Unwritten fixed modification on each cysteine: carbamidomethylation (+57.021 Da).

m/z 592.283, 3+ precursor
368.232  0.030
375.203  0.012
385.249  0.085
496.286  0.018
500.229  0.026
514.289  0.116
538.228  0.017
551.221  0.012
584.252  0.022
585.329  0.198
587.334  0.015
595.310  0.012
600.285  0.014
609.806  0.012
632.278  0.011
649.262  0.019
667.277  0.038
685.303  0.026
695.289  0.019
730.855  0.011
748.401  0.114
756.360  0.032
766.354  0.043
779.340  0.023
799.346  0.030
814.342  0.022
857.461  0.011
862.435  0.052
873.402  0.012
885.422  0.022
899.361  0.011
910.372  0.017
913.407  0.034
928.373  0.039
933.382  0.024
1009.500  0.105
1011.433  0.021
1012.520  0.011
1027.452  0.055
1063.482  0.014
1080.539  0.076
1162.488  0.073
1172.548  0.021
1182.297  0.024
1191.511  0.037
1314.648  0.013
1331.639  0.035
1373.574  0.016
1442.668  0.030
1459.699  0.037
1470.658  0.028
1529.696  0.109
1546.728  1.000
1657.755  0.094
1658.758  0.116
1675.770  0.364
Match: VESQNHAFNYAEPLR, probability 99%
Molecular formula: C78H115N23O25 | Theoretical neutral mass: 1773.8434 Da | Share of listed intensity explained: 77% | Bonds covered: 11 of 14 | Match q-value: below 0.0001 | Taxon: Periconia digitata | Measured neutral mass: 1773.827 Da
Fragment annotation:
368.232  0.030 (y3-NH3)
375.203  0.012 (n/a)
385.249  0.085 (y3)
496.286  0.018 (y4-H2O)
500.229  0.026 (n/a)
514.289  0.116 (y4)
538.228  0.017 (n/a)
551.221  0.012 (n/a)
584.252  0.022 (n/a)
585.329  0.198 (y5)
587.334  0.015 (n/a)
595.310  0.012 (n/a)
600.285  0.014 (n/a)
609.806  0.012 (n/a)
632.278  0.011 (n/a)
649.262  0.019 (n/a)
667.277  0.038 (n/a)
685.303  0.026 (n/a)
695.289  0.019 (n/a)
730.855  0.011 (n/a)
748.401  0.114 (y6)
756.360  0.032 (n/a)
766.354  0.043 (n/a)
779.340  0.023 (n/a)
799.346  0.030 (n/a)
814.342  0.022 (n/a)
857.461  0.011 (n/a)
862.435  0.052 (y7)
873.402  0.012 (n/a)
885.422  0.022 (n/a)
899.361  0.011 (n/a)
910.372  0.017 (n/a)
913.407  0.034 (b8)
928.373  0.039 (n/a)
933.382  0.024 (n/a)
1009.500  0.105 (y8)
1011.433  0.021 (n/a)
1012.520  0.011 (n/a)
1027.452  0.055 (b9)
1063.482  0.014 (n/a)
1080.539  0.076 (y9)
1162.488  0.073 (n/a)
1172.548  0.021 (n/a)
1182.297  0.024 (n/a)
1191.511  0.037 (n/a)
1314.648  0.013 (n/a)
1331.639  0.035 (y11)
1373.574  0.016 (b12-NH3)
1442.668  0.030 (y12-NH3)
1459.699  0.037 (y12)
1470.658  0.028 (n/a)
1529.696  0.109 (y13-NH3)
1546.728  1.000 (y13)
1657.755  0.094 (y14-H2O)
1658.758  0.116 (y14-NH3)
1675.770  0.364 (y14)

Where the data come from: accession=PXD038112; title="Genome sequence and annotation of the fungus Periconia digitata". In terms of species, the sample is from Periconia digitata. Sample conditions: strain: Y3 (CNCM I-4278); material: mycelium. enzyme=trypsin. Measurements were performed with timsTOF Pro as the instrument.